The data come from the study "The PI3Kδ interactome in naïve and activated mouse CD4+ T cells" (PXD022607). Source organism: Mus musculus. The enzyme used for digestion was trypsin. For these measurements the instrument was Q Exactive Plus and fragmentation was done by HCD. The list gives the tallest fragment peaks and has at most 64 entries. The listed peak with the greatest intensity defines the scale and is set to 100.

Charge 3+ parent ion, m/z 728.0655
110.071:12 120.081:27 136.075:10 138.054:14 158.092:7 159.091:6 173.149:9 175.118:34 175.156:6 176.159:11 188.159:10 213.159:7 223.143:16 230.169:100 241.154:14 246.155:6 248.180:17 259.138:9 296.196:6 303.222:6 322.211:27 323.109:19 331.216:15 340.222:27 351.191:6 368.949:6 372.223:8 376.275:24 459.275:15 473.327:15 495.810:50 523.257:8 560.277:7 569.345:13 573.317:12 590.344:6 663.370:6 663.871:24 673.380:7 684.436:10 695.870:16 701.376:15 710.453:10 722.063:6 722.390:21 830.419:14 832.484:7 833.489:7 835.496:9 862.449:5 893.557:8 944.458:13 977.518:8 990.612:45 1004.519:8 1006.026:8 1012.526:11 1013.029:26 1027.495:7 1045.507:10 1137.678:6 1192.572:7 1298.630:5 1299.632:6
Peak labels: 230.169 whole tag; 495.810 y4++; 990.612 y4+; 120.081 F immonium; 376.275 y1+; 722.390 precursor-NH3+++; 331.216 b1+; 459.275 b2+; 701.376 b4+; 830.419 b5+; 569.345 y5++; 944.458 b6+; 573.317 b3+; 1045.507 b7+; 893.557 y3+; 673.380 a4+; 1027.495 b7-H2O+; 1192.572 b8+; 303.222 a1+; 1137.678 y5+; 722.063 precursor-H2O+++; 862.449 y10++
Peptide call: [+229.1629]-TQNQENTFPC[+57.0215]K[+229.1629]K[+229.1629], 99%
Modifications: a TMT 6/10/11-plex tag on the N-terminus, carbamidomethylation on C10, a TMT 6/10/11-plex tag on K11 and a TMT 6/10/11-plex tag on K12 | Chemical formula: C86[13C]12H159N22[15N]3O28S | Mass error: -3.4 ppm | Intensity explained: 47% | Bonds covered: 10 of 11 | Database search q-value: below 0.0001